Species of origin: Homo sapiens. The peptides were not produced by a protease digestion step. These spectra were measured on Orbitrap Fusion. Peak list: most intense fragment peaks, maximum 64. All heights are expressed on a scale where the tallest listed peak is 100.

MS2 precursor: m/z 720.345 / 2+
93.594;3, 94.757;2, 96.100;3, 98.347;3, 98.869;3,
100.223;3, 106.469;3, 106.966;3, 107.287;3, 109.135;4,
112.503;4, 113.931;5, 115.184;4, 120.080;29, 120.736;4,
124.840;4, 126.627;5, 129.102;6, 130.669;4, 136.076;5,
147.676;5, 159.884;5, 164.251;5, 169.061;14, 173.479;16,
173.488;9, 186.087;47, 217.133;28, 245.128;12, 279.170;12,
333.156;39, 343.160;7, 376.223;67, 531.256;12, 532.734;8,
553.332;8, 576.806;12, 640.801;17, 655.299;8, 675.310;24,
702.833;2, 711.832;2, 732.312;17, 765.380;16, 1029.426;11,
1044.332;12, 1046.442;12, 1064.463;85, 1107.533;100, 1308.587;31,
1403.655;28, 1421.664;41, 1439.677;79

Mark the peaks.
120.080: imm F, 169.061: b2-NH3, 186.087: b2, 217.133: int(FP-CO), 245.128: int(FP), 279.170: y2, 333.156: b3, 343.160: int(PTGS), 376.223: y3, 531.256: b5, 675.310: b7, 711.832: p-NH3++, 765.380: y7, 1064.463: b11, 1107.533: y11, 1308.587: b13, 1439.677: p

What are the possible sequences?
GQFPTGSSSTNPFL (confidence 0.99)

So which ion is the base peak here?
The m/z 1107.533 peak is y11, meaning the last 11 residues (PTGSSSTNPFL), charge 1+.